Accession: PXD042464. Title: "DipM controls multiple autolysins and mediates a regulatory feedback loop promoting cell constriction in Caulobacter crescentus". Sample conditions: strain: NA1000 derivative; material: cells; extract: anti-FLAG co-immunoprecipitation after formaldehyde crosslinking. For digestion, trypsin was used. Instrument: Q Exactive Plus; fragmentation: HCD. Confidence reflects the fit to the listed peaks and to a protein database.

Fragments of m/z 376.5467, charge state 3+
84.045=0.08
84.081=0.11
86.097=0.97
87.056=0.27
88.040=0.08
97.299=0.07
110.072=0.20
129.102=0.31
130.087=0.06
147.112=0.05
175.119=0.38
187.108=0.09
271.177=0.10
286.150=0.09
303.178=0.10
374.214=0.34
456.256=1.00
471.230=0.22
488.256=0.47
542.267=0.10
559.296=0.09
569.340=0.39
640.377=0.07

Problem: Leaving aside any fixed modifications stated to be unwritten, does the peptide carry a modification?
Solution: The answer is no.

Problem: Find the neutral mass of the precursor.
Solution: The expression (m/z − 1.00728) × 3 evaluates to 1126.618 Da.

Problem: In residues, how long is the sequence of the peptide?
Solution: 10 amino acid residues.

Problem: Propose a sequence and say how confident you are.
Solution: LRADLANAQR, 0.99

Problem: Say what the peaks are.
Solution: 175.119 is y1, 303.178 is y2, 374.214 is y3, 488.256 is y4, 559.296 is y5, 456.256 is b4, 569.340 is b5, 640.377 is b6, 286.150 is y2-NH3, 471.230 is y4-NH3, 542.267 is y5-NH3, 84.045 is Imm-Q-NH3, 86.097 is Imm-L/I, 87.056 is Imm-N, 88.040 is Imm-D

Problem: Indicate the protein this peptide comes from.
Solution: Chaperone protein ClpB (clpB, Q9A9T4), residues 482 to 491.